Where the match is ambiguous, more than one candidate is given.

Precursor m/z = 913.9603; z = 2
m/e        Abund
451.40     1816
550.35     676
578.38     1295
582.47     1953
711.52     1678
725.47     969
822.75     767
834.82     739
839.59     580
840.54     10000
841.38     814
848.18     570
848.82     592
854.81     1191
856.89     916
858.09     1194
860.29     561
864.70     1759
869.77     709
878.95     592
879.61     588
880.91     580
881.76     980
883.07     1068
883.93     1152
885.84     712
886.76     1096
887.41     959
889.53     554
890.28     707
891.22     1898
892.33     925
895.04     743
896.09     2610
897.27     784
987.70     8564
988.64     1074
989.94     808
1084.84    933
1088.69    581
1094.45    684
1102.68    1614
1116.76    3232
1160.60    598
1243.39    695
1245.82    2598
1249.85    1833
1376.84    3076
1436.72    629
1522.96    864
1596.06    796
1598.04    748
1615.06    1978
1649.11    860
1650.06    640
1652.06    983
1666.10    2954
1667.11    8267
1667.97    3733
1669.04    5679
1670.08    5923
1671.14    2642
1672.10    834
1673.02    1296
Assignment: (tmtpro)-MRM(ox)TM(ox)EEMK(tmtpro), probability 0.45; else (tmtpro)-M(ox)RM(ox)TMEEMK(tmtpro), probability 0.25; else (tmtpro)-M(ox)RMTM(ox)EEMK(tmtpro), probability 0.25
Protein: Programmed cell death protein 10 (PDCD10, Q9BUL8); Organism: Homo sapiens; Precursor neutral mass: 1825.906 Da
Annotated peaks for the leading candidate:
451.40 y1
582.47 y2
711.52 y3 or a3
840.54 y4
841.38 y4 isotope
987.70 y5
988.64 y5 isotope
1116.76 b6
1245.82 b7
1376.84 b8

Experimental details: This one is from Homo sapiens. Sample conditions: strain: HEK293T; material: cell lysate, soluble fraction after heating; treatment: thermal gradient 42-62 °C (PISA). Enzymatic digestion was performed using trypsin. Instrument: Orbitrap Eclipse; fragmentation: CID. Expect fragment mass errors of up to 0.5 m/z.